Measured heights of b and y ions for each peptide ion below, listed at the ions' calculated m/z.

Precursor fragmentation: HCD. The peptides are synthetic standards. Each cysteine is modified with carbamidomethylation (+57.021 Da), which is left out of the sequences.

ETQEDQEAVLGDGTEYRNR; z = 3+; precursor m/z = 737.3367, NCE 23
231.098 → 0.10 <b2>
359.156 → 0.24 <b3>
448.223 → 0.20 <y7(2+)>
488.199 → 0.14 <b4>
505.736 → 0.04 <y8(2+)>
534.247 → 0.27 <y9(2+)>
590.789 → 0.31 <y10(2+)>
603.226 → 0.08 <b5>
640.323 → 0.22 <y11(2+)>
675.842 → 0.46 <y12(2+)>
740.363 → 0.52 <y13(2+)>
804.392 → 0.41 <y14(2+)>
860.327 → 0.06 <b7>
861.906 → 1.00 <y15(2+)>
895.438 → 0.06 <y7>
926.427 → 0.84 <y16(2+)>
1030.432 → 0.03 <b9>

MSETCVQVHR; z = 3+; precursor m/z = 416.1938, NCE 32
156.593 → 0.03 <y2(2+)>
175.119 → 0.62 <y1>
206.127 → 0.01 <y3(2+)>
219.080 → 0.09 <b2>
312.178 → 0.56 <y2>
319.690 → 0.03 <y5(2+)>
348.122 → 0.02 <b3>
399.706 → 0.18 <y6(2+)>
411.246 → 0.59 <y3>
449.170 → 0.05 <b4>
450.229 → 0.22 <y7(2+)>
514.751 → 0.03 <y8(2+)>
539.305 → 1.00 <y4>
558.267 → 0.04 <y9(2+)>
609.201 → 0.01 <b5>
638.373 → 0.76 <y5>
798.404 → 0.50 <y6>
899.452 → 0.45 <y7>

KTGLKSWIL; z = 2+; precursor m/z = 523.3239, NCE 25
132.102 → 0.15 <y1>
230.150 → 0.08 <b2>
245.186 → 0.15 <y2>
400.255 → 0.16 <b4>
401.235 → 0.07 <b7(2+)>
431.265 → 0.01 <y3>
457.777 → 1.00 <b8(2+)>
518.297 → 0.01 <y4>
528.350 → 0.12 <b5>
615.382 → 0.03 <b6>
646.392 → 0.06 <y5>
759.476 → 0.02 <y6>
801.462 → 0.23 <b7>
816.498 → 0.23 <y7>
914.546 → 0.16 <b8>
917.545 → 0.47 <y8>

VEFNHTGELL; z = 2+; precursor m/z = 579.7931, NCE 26
132.102 → 0.33 <y1>
229.118 → 0.44 <b2>
245.186 → 0.28 <y2>
374.229 → 0.01 <y3>
376.187 → 0.02 <b3>
393.182 → 0.01 <b7(2+)>
431.250 → 0.01 <y4>
457.704 → 0.20 <b8(2+)>
465.738 → 0.02 <y8(2+)>
490.230 → 0.01 <b4>
514.246 → 0.11 <b9(2+)>
530.259 → 0.01 <y9(2+)>
532.298 → 0.02 <y5>
627.289 → 0.05 <b5>
669.357 → 0.05 <y6>
728.336 → 0.06 <b6>
783.400 → 0.07 <y7>
785.358 → 0.05 <b7>
914.400 → 1.00 <b8>
930.468 → 0.56 <y8>
1027.484 → 0.45 <b9>
1059.510 → 0.15 <y9>